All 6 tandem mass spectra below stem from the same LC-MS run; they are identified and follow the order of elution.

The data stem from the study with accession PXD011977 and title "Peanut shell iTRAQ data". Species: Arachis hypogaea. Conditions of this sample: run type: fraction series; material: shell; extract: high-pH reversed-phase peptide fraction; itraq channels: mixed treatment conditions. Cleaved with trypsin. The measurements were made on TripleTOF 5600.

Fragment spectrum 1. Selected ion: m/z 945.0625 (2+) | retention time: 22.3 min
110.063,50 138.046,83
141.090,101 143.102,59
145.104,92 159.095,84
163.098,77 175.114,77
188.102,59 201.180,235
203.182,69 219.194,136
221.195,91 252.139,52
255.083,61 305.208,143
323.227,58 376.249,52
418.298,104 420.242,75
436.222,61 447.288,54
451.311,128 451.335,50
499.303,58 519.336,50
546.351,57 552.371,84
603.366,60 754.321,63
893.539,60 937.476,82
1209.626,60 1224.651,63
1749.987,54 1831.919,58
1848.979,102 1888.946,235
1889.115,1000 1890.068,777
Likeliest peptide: [+304.2054]-IQGSSNFSVLTK[+304.2054] 90%
Intensity explained: 10%
Neutral mass: 1888.110 Da
Explained peaks:
mz,ion
418.298,b1
451.311,y1
546.351,b2
552.371,y2
603.366,b3
1224.651,b9

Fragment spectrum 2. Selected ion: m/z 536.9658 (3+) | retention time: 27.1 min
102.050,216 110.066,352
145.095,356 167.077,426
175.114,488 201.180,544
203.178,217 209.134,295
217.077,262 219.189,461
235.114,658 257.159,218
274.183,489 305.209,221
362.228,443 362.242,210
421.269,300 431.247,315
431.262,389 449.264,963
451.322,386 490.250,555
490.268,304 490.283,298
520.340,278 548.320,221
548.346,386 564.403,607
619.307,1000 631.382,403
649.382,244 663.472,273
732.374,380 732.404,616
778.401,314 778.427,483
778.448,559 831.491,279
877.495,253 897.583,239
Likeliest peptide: [+304.2054]-GSVTEVLESEVR 99%
Intensity explained: 39%
Neutral mass: 1607.876 Da
Explained peaks:
mz,ion
257.159,y2-NH3
274.183,y2
362.228,b1
421.269,a2
431.262,b2-H2O
449.264,b2
490.268,y4
520.340,a3
619.307,y5
631.382,b4-H2O
649.382,b4
732.374,y6
778.427,b5
877.495,b6

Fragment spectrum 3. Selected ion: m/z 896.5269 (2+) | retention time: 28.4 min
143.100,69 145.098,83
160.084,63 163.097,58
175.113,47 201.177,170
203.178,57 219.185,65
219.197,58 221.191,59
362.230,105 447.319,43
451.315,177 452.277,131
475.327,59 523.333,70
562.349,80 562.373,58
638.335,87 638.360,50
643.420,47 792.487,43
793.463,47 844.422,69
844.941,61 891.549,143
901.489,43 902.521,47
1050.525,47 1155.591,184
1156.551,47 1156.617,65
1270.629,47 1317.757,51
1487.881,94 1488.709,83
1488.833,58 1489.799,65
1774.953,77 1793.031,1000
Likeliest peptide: [+304.2054]-GISVMVFSTDK[+304.2054] 90%
Intensity explained: 11%
Neutral mass: 1791.039 Da
Explained peaks:
mz,ion
362.230,b1
447.319,a2
451.315,y1
562.349,b3
901.489,y5

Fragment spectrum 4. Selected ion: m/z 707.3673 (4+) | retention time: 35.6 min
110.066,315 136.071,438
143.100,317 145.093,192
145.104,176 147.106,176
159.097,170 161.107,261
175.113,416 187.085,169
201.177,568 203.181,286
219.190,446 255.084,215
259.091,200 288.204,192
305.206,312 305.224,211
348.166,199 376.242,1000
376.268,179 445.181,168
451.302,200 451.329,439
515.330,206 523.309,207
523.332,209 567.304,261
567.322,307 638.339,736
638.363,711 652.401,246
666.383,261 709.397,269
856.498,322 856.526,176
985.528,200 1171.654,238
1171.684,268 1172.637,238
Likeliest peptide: [+304.2054]-AFDAQDQSGGGGFISVEGFHQVLR 90%
Intensity explained: 15%
Neutral mass: 2825.440 Da
Explained peaks:
mz,ion
288.204,y2
515.330,y4
523.309,b2
638.339,b3
652.401,y5
985.528,y8

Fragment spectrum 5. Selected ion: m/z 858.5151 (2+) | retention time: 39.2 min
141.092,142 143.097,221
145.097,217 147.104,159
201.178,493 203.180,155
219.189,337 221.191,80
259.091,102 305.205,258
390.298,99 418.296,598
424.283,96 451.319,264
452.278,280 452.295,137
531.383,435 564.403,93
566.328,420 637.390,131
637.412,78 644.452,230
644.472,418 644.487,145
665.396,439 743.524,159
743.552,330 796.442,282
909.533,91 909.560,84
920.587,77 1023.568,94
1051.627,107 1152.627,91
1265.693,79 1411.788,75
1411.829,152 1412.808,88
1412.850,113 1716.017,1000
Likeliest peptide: [+304.2054]-FNVMLNELK[+304.2054] 99%
Intensity explained: 40%
Neutral mass: 1715.016 Da
Explained peaks:
mz,ion
424.283,a1
451.319,y1
452.278,b1
564.403,y2
566.328,b2
637.390,a3
665.396,b3
796.442,b4
909.533,b5
920.587,y5
1023.568,b6
1051.627,y6
1152.627,b7
1265.693,b8
1716.017,precursor

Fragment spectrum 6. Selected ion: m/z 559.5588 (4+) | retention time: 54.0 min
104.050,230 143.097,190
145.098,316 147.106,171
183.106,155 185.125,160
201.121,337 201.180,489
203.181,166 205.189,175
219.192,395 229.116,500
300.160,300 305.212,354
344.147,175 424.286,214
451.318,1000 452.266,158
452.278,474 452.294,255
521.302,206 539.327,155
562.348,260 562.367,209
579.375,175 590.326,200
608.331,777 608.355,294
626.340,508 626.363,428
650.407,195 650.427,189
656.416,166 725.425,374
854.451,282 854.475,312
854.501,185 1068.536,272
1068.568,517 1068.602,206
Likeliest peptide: [+304.2054]-FSSVEVDLAAMMAQK[+304.2054] 99%
Intensity explained: 51%
Neutral mass: 2234.206 Da
Explained peaks:
mz,ion
104.050,imm(M)
201.121,internal VE-CO
229.116,internal VE
305.212,tag ion
424.286,a1
451.318,y1
452.278,b1
521.302,b2-H2O
562.348,y2-NH3
579.375,y2
608.331,b3-H2O
626.340,b3
650.407,y3
725.425,b4
854.451,b5
1068.536,b7